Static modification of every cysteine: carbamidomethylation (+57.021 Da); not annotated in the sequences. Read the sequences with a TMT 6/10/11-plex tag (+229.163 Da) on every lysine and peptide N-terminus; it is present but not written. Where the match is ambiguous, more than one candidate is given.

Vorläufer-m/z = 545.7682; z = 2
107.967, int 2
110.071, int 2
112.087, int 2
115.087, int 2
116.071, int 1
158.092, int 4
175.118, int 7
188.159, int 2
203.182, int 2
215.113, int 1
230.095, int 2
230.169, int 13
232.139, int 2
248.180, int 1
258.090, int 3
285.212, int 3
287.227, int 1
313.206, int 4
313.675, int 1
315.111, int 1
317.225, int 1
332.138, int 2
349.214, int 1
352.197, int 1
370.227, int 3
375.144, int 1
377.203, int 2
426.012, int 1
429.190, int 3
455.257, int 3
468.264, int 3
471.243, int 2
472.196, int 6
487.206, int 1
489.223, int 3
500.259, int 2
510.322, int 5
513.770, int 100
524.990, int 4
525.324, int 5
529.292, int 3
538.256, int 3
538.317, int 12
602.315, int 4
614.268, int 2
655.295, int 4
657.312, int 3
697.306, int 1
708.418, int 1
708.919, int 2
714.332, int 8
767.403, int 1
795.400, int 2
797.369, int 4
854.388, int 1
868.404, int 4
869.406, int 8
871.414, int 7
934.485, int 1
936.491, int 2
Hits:
- M[Oxidation]GPAPCGR: 0.99
Chemical formula: C41[13C]4H76N13[15N]O13S2; Mass error: -4.0 ppm; Intensity explained: 62%; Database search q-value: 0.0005; Source protein: RAS protein activator like-3 (Rasal3, Q8C2K5); Organism: Mus musculus; Observed mass: 1089.522 Da
Marked peaks: precursor-CH4SO^2 at 513.770 | whole tag at 230.169 | b4-CH4SO at 538.317 | y7 at 714.332 | y1 at 175.118 | y4-NH3 at 472.196 | b4 at 602.315 | y1-NH3 at 158.092 | y6 at 657.312 | b2-CH4SO at 370.227 | y4 at 489.223 | imm R-NH3 at 112.087 | b1 at 377.203 | b6-CH4SO at 795.400 | y2 at 232.139 | y7-NH3 at 697.306 | y3-NH3 at 375.144 | y2-NH3 at 215.113

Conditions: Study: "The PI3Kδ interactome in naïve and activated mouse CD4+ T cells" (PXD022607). Source species: Mus musculus. Recorded for this sample: material: CD4+ T cell blasts; extract: streptavidin affinity purification; mixed: p110δ-AviTag vs control pull-down, unstimulated vs TCR-stimulated. Proteins were digested with trypsin. Recorded with HCD fragmentation (instrument: Q Exactive Plus).